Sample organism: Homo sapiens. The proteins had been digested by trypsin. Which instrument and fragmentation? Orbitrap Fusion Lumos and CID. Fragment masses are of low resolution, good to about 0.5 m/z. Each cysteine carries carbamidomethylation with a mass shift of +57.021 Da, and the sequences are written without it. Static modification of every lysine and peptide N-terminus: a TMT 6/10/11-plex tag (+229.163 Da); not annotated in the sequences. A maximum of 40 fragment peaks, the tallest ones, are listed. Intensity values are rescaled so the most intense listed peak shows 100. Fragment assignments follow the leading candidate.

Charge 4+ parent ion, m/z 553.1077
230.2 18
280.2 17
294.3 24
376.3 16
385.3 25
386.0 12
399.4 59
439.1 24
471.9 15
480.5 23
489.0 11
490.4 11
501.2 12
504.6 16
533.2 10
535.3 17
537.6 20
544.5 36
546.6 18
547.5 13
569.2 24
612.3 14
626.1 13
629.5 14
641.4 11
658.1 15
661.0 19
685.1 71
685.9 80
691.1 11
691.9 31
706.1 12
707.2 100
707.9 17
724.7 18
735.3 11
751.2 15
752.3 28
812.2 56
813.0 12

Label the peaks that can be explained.
y8(2+) 707.2, b3(2+) 399.4, y10(2+) 812.2, b1(2+) 294.3, b6(2+) or b9(3+) 569.2, y4(2+) 480.5, y5(2+) 537.6, y1 376.3, b5(2+) 504.6, b10(3+) 612.3, b7(2+) 626.1

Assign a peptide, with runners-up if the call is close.
KPIPLENPKEK
Estimated probability: 98%

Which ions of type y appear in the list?
y1, y4, y5, y8 and y10.

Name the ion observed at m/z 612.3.
The ion at m/z 612.3 is b10(3+), corresponding to the first 10 residues (KPIPLENPKE), charge 3+.